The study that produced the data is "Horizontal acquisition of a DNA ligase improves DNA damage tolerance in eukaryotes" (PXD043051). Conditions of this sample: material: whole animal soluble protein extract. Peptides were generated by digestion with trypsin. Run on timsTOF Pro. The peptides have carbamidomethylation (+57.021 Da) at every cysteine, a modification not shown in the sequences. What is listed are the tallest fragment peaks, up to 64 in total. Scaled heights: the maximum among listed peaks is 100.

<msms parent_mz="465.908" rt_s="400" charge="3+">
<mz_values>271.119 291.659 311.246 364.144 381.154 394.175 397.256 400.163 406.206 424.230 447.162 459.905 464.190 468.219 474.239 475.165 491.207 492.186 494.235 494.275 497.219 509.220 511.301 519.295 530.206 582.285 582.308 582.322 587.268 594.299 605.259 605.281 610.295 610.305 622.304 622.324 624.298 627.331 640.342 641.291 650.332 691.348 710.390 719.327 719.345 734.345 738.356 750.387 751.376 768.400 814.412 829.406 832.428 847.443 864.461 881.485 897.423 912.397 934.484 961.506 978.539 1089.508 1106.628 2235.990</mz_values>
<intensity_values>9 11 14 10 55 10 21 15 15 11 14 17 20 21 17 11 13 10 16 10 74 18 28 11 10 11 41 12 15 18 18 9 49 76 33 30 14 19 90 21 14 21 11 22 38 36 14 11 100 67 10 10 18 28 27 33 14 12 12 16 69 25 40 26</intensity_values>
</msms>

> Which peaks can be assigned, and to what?
397.256: y3 +HIK
511.301: y4 +N
640.342: y5 +E
768.400: y6 +Q
881.485: y7 +L
978.539: y8 +P
1106.628: y9 +K
494.275: y4-NH3
750.387: y6-H2O
751.376: y6-NH3
864.461: y7-NH3
961.506: y8-NH3
400.163: b3-H2O
497.219: b4-H2O
610.305: b5-H2O
738.356: b6-H2O
459.905: precursor-H2O³⁺
381.154: internal-ENH
494.235: internal-ENHI
582.285: internal-PLQEN
719.345: internal-PLQENH

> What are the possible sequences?
ECKPLQENHIK
ID confidence: 99%
Next best: none in contention

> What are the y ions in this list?
y3, y4, y5, y6, y7, y8 and y9.